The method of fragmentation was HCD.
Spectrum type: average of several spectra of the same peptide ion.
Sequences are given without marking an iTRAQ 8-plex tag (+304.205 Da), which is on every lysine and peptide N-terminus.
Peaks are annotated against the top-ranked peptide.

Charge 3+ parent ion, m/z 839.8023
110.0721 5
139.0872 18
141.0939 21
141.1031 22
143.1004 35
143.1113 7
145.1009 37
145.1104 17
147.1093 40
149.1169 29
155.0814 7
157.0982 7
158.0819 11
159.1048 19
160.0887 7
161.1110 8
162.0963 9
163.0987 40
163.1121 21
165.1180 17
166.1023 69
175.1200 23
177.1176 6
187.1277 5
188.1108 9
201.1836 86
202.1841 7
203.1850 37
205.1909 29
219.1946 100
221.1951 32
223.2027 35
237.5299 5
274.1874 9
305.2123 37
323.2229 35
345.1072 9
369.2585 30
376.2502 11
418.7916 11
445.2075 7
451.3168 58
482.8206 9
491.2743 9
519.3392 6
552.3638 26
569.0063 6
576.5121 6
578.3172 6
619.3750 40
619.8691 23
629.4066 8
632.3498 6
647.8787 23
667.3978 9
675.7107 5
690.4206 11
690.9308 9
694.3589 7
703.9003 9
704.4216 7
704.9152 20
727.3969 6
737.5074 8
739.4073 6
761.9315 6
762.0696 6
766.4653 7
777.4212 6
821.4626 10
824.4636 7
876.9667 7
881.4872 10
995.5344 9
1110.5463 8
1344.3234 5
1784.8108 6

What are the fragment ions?
451.3168 y_1
552.3638 y_2
667.3978 y_3
766.4653 y_4
881.4872 y_5
995.5344 y_6
1110.5463 y_7
737.5074 b_1
369.2585 b_1++
418.7916 b_2++
482.8206 b_3++
619.3750 b_6++
647.8787 b_7++
704.4216 b_8++
761.9315 b_9++
305.2123 cleaved tag
619.8691 b_6++ M+1

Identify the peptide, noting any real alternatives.
KVQTGDGIN[+0.9840]NDVDTK, very likely, 95%

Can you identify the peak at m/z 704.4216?
m/z 704.4216, ion b_8++, the first 8 residues (KVQTGDGI), charge 2+.

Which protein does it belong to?
Uncharacterized protein YbgS (ybgS, P0AAV6), residues 106 to 120.